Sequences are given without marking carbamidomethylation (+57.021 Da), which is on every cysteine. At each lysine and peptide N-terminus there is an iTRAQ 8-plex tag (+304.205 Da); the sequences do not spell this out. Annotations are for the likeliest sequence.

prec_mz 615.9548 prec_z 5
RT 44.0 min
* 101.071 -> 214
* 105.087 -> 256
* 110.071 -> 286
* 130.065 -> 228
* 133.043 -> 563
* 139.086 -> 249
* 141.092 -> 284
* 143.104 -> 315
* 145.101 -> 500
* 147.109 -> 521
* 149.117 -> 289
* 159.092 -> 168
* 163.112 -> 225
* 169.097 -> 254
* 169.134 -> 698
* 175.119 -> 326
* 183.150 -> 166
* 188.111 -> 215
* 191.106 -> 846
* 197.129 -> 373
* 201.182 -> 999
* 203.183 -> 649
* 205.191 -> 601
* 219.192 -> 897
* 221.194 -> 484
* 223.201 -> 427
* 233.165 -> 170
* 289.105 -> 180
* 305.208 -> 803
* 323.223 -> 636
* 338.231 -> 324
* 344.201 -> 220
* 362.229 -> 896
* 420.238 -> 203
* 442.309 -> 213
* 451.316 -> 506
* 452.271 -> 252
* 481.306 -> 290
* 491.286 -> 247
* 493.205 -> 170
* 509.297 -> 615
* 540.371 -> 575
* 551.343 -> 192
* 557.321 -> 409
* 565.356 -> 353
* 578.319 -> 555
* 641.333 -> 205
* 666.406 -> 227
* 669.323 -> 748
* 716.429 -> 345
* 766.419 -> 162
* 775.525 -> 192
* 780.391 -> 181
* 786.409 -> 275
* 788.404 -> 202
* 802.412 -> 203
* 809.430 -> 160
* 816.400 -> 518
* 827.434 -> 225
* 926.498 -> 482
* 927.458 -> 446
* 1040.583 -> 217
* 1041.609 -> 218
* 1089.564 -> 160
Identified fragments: 451.316 is y1 +K | 442.309 is y2++ +K | 540.371 is y4++ +PV | 716.429 is y10+++ | 362.229 is b1 +G | 509.297 is b2 +F | 669.323 is b3 +C | 816.400 is b4 +F | 491.286 is b2-H2O | 481.306 is a2 | 641.333 is a3 | 788.404 is a4 | 133.043 is imm(C(cam)) | 305.208 is whole tag
Ranking: {"GFCFITFKEEEPVKK": "99%"}
Elemental formula: C115[13C]28H227N31[15N]4O36S
Precursor error: -5.6 ppm
Intensity explained: 28%
Measured neutral mass: 3074.738 Da

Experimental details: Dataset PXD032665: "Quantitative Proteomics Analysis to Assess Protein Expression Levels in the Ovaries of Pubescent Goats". Source organism: Capra hircus. The sample: strain: Anhui white goat; material: ovary; itraq mix: prepubertal and pubertal ovaries. Peptides were produced with trypsin as the protease. The data come from Q Exactive HF.